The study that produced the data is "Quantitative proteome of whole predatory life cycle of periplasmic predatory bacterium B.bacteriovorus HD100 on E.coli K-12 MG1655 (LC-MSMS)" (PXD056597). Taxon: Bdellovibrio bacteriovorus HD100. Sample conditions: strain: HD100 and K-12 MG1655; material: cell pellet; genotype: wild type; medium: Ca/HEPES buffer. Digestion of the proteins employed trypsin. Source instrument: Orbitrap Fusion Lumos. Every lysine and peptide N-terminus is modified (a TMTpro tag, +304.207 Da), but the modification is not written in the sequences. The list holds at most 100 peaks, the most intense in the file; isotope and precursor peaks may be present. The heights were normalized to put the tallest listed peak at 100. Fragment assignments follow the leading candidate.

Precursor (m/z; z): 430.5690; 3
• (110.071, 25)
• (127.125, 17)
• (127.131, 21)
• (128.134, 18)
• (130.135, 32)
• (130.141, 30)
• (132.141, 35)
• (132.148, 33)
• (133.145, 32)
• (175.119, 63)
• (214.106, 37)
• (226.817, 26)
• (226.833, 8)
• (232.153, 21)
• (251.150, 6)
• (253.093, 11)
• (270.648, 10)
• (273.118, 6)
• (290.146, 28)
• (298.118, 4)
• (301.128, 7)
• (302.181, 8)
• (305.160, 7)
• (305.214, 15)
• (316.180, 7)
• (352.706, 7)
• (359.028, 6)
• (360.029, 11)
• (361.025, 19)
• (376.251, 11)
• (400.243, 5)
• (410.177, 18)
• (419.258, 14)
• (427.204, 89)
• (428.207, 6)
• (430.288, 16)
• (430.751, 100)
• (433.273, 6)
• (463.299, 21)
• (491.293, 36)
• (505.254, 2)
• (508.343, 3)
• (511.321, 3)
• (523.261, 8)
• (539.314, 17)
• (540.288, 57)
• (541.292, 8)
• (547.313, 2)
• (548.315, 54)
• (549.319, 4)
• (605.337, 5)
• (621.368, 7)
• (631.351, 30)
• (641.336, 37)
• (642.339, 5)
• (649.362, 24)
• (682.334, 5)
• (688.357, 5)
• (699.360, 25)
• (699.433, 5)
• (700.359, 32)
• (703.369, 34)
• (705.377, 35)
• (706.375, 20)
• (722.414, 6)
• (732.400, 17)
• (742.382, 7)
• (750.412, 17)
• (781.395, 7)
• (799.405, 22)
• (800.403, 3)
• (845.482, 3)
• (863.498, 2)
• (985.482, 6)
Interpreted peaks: 175.119 [y1], 290.146 [y2], 427.204 [y3], 214.106 [y3^2], 540.288 [y4], 270.648 [y4^2], 641.336 [y5], 742.382 [y6], 799.405 [y7], 491.293 [b1], 548.315 [b2], 649.362 [b3], 750.412 [b4], 863.498 [b5], 273.118 [y2-NH3], 410.177 [y3-NH3], 523.261 [y4-NH3], 781.395 [y7-H2O], 631.351 [b3-H2O], 732.400 [b4-H2O], 845.482 [b5-H2O], 463.299 [a1], 621.368 [a3], 722.414 [a4], 251.150 [int LH], 253.093 [int HD], 110.071 [immonium H], 305.214 [cleaved tag], 127.125 [reporter], 127.131 [reporter], 128.134 [reporter], 130.135 [reporter], 130.141 [reporter], 132.141 [reporter], 132.148 [reporter], 133.145 [reporter], 428.207 [y3 M+1], 541.292 [y4 M+1], 549.319 [b2 M+1], 642.339 [y5 M+1], 800.403 [y7 M+1]
Suggested sequence: WGTTLHDR - 99%
Calculated mass: 1288.6849 Da | Error: +0.2 ppm | Bonds covered: 7 of 7 | Species: Bdellovibrio bacteriovorus | Order taken from the database: none